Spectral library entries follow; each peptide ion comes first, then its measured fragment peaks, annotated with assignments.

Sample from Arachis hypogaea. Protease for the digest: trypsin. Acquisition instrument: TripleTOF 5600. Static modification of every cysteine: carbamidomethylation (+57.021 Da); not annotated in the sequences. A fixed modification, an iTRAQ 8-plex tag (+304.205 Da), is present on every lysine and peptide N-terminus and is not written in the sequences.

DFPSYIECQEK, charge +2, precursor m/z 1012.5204
138.054	2	?
141.101	2	?
143.100	3	?
145.099	3	?
145.112	1	?
147.109	3	?
163.098	2	?
201.182	7	?
203.184	3	?
204.087	2	?
219.194	8	?
221.197	2	?
305.207	4	?
322.244	1	?
362.188	2	?
404.279	1	?
418.136	2	?
418.299	1	?
419.242	2	?
420.226	4	?
420.232	8	?
420.240	13	b1+
420.249	8	?
434.253	1	?
442.259	2	?
450.324	1	?
451.307	4	?
451.340	2	?
472.228	1	?
539.309	3	a2+
567.303	13	b2+
580.350	4	y2+
734.314	1	?
792.474	1	?
806.524	2	?
814.453	1	?
868.452	2	y4+
886.470	1	?
891.543	1	?
896.465	3	?
914.420	2	?
914.487	2	?
991.564	2	?
992.056	3	?
994.553	2	?
995.073	2	?
997.500	4	y5+
1003.540	2	?
1004.519	2	?
1027.534	3	b6+
1028.507	2	?
1110.584	2	y6+
1156.558	1	?
1299.634	2	?
1316.606	2	b8+
1318.797	2	?
1457.695	5	?
1457.732	3	y9+
1457.760	1	?
1457.788	2	?
1459.701	2	?
1463.775	1	?
2023.062	47	?
2024.017	100	parent+
Certainty: 0.99

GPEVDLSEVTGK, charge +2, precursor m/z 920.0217
139.089	18	?
141.091	18	?
141.101	18	?
143.102	44	?
145.106	51	?
147.110	24	?
159.104	22	?
161.111	19	?
162.094	15	?
163.100	28	?
175.117	22	?
185.093	20	?
201.184	100	?
203.189	37	?
204.088	18	?
219.192	100	?
221.194	43	?
223.202	18	?
255.086	37	?
259.097	34	?
305.182	15	?
305.216	43	?
362.229	61	b1+
362.247	30	?
451.318	61	y1+
508.356	18	?
560.331	17	a3+
588.332	43	b3+
608.367	15	?
609.372	15	?
609.393	48	y3+
659.409	18	?
682.432	18	?
683.402	17	?
687.401	46	b4+
708.367	15	?
708.438	22	?
708.482	21	?
713.459	16	?
801.440	15	?
802.412	19	?
802.433	44	b5+
802.468	15	?
837.483	18	y5+
879.468	17	?
886.490	17	?
887.485	24	?
887.537	15	?
915.504	41	b6+
918.144	17	?
924.520	47	y6+
984.550	16	?
1001.521	21	?
1037.607	31	y7+
1131.576	41	b8+
1152.639	16	y8+
1230.639	39	b9+
1313.714	17	b10-H2O+
1316.656	15	?
1331.696	15	b10+
1388.674	18	?
1477.764	24	?
1738.038	21	?
1821.035	62	?
Certainty: 0.99

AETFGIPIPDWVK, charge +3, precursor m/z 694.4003
136.076	25	?
141.098	23	?
143.101	19	?
145.101	18	?
145.111	17	?
147.108	15	?
159.093	51	immonium W
175.116	19	?
183.150	41	?
185.095	20	?
191.109	14	?
201.182	52	?
211.147	15	?
213.088	58	?
219.196	35	?
243.135	17	?
255.088	15	?
259.090	13	?
262.120	13	?
305.207	18	?
305.220	12	?
375.196	15	?
376.246	52	b1+
399.164	18	internal PDW
399.180	15	?
418.294	30	?
451.308	51	?
451.322	79	y1+
505.281	26	?
505.311	17	?
532.328	34	?
532.344	27	?
550.386	55	y2+
588.333	24	b3-H2O+
602.333	20	?
603.373	33	?
606.344	43	b3+
672.397	19	?
690.407	12	?
736.441	13	?
736.468	31	y3+
749.403	20	?
753.400	13	b4+
753.423	12	?
810.416	100	?
810.439	96	b5+
818.460	15	?
820.424	15	?
820.457	21	?
851.482	13	y4+
887.476	24	?
887.510	15	?
895.532	19	?
895.560	12	?
905.480	24	?
923.486	23	?
923.527	43	b6+
924.514	15	?
933.508	17	?
933.548	15	?
948.538	66	y5+
948.577	14	?
1062.554	17	?
1147.626	18	?
Certainty: 0.99

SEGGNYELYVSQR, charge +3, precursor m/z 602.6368
102.054	4	immonium E
136.076	100	immonium Y
138.036	4	?
141.098	7	?
143.103	11	?
145.103	11	?
147.107	7	?
158.090	6	y1-NH3+
175.119	19	y1+
201.180	23	?
203.183	8	?
215.139	5	?
216.099	11	internal SQ
219.193	18	?
235.142	7	?
238.118	5	?
243.137	5	?
249.158	9	internal LY-CO
263.143	5	?
277.154	5	internal LY
286.153	9	y2-NH3+
293.116	6	?
303.185	5	?
305.212	9	cleaved tag
373.187	11	y3-NH3+
374.234	13	?
388.251	8	?
390.208	32	y3+
392.242	12	b1+
392.257	5	?
406.262	8	?
451.316	11	?
489.282	42	y4+
490.297	4	?
508.333	12	?
508.359	5	?
519.338	8	?
521.281	16	b2+
521.310	6	?
548.370	5	?
578.308	7	b3+
579.371	7	?
590.383	11	?
635.324	15	b4+
652.347	49	y5+
653.332	10	?
661.414	5	?
662.409	8	?
721.378	7	a5+
749.375	54	b5+
750.362	13	?
750.391	5	?
765.425	32	y6+
765.455	13	?
766.443	8	?
776.429	5	?
776.470	4	?
884.448	6	?
894.474	14	y7+
912.425	7	?
912.435	6	b6+
912.454	4	?
1041.463	16	?
1041.489	9	b7+
Certainty: 0.99

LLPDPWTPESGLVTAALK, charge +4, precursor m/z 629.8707
130.066	28	?
136.077	9	?
141.097	12	?
143.100	13	?
145.102	25	?
147.108	10	?
157.136	6	?
159.092	22	immonium W
161.111	5	?
169.096	5	?
173.094	10	?
199.108	11	internal TP
201.184	40	?
203.184	11	?
213.089	15	?
215.123	7	?
219.192	26	?
221.195	8	?
227.103	15	internal PE
233.133	5	?
256.091	5	?
256.148	11	?
284.141	8	?
296.130	5	?
304.226	7	?
305.212	19	cleaved tag
310.142	4	?
314.142	7	?
341.186	6	?
353.143	6	?
371.160	14	?
385.189	7	internal PWT
390.301	10	a1+
417.287	5	?
418.295	100	b1+
419.289	7	?
451.318	83	y1+
456.246	25	?
484.233	9	?
484.257	7	?
503.382	10	a2+
531.379	78	b2+
552.360	9	?
552.376	10	?
557.304	5	?
564.389	18	?
564.408	12	?
564.427	5	?
581.361	12	?
583.308	7	internal PESGLV
635.438	17	y3+
638.333	5	?
706.457	5	?
706.492	6	?
709.412	9	?
709.440	8	?
743.457	63	b4+
743.495	13	?
807.536	9	?
840.506	7	b5+
968.503	5	?
1127.635	6	b7+
1127.668	5	?
1294.644	4	?
Certainty: 0.99

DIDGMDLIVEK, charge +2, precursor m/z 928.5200
141.097	2	?
143.103	2	?
145.103	2	?
147.109	2	?
201.183	6	?
203.186	3	?
205.193	1	?
219.194	5	?
221.196	3	?
305.212	3	cleaved tag
420.239	12	b1+
451.317	8	y1+
505.330	2	a2+
532.213	1	?
533.332	3	b2+
571.287	2	?
580.358	3	y2+
648.335	3	?
648.355	8	b3+
648.382	2	?
679.417	3	?
679.441	2	y3+
705.372	1	b4+
792.523	2	y4+
836.408	1	b5+
843.469	2	?
905.605	3	y5+
920.020	2	parent-NH3++
930.568	2	?
951.404	2	?
951.447	9	b6+
951.494	1	?
952.468	1	?
1064.493	1	?
1064.535	4	b7+
1064.573	1	?
1065.514	2	?
1177.581	3	?
1177.612	3	b8+
1177.647	1	?
1178.634	2	?
1208.678	3	y8+
1208.725	1	?
1209.707	1	?
1276.670	1	b9+
1276.697	2	?
1323.696	1	y9+
1405.706	2	b10+
1436.766	1	?
1436.802	2	y10+
1436.850	1	?
1856.024	100	parent+
Certainty: 0.99